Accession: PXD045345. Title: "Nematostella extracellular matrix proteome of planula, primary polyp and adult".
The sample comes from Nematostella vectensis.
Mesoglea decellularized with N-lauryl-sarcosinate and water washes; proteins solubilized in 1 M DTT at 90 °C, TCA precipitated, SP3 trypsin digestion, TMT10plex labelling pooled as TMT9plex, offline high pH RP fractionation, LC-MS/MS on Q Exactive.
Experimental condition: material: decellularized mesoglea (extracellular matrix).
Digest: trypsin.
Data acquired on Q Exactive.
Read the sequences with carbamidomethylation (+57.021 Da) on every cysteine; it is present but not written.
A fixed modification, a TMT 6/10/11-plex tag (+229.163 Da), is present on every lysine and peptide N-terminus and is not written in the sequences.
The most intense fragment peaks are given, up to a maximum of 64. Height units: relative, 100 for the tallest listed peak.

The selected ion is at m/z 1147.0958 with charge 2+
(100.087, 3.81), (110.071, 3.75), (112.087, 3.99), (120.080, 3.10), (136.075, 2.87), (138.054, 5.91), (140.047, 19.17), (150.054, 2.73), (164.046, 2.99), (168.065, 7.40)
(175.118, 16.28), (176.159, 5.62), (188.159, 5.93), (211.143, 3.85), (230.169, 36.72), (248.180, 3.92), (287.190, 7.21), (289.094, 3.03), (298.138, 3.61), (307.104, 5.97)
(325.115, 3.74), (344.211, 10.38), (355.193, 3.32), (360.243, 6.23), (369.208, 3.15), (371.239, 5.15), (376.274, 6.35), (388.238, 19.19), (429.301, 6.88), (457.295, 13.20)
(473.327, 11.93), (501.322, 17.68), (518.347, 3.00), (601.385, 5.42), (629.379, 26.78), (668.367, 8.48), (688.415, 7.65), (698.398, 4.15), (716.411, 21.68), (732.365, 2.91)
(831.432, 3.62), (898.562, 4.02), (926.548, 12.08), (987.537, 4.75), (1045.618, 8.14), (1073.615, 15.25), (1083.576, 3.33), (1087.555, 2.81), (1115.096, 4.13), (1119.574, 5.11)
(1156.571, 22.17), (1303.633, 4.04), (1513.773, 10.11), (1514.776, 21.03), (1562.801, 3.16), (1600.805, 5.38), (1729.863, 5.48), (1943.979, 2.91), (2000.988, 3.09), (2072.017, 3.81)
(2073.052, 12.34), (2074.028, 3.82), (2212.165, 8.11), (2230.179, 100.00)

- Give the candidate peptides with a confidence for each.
  GTIQSPLFPNNYPAEIM[+15.9949]R (99%)

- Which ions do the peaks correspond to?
  imm(R-NH3) (112.087), imm(F) (120.080), imm(Y) (136.075), y1 (175.118), intact tag (230.169), b1 (287.190), internal-PAE (298.138), a2 (360.243), y3-CH4SO (371.239), b2 (388.238), a3 (473.327), b3 (501.322), a4 (601.385), b4 (629.379), y6-CH4SO (668.367), a5 (688.415), b5-H2O (698.398), b5 (716.411), y6 (732.365), y7-CH4SO (831.432), b7 (926.548), a8 (1045.618), b8 (1073.615), prec-CH4SO(2+) (1115.096), y10-CH4SO (1156.571), y11-CH4SO (1303.633), y13-CH4SO (1513.773), y14-CH4SO (1600.805)